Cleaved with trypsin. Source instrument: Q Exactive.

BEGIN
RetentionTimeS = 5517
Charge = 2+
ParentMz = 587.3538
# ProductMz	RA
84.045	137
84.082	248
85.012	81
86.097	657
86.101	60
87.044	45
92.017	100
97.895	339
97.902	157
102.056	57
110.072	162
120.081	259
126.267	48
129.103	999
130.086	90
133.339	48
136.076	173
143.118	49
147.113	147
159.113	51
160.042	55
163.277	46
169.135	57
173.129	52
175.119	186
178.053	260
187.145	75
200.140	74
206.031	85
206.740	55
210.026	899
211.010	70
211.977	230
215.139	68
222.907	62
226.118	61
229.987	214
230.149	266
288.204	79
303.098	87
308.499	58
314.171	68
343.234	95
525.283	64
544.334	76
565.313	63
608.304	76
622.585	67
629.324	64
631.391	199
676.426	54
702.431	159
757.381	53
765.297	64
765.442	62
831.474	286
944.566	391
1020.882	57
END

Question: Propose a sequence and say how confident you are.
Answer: TKIEAPVLFR
Reliability: firm, 99%

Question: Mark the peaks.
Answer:
m/z 175.119: y1
m/z 631.391: y5
m/z 702.431: y6
m/z 831.474: y7
m/z 944.566: y8
m/z 230.149: b2
m/z 343.234: b3
m/z 314.171: IEA internal
m/z 84.045: Imm-E-H2O
m/z 84.082: Imm-K-NH3
m/z 86.097: Imm-L/I
m/z 102.056: Imm-E
m/z 120.081: Imm-F

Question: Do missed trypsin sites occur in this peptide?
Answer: Total missed: 1 (after K2).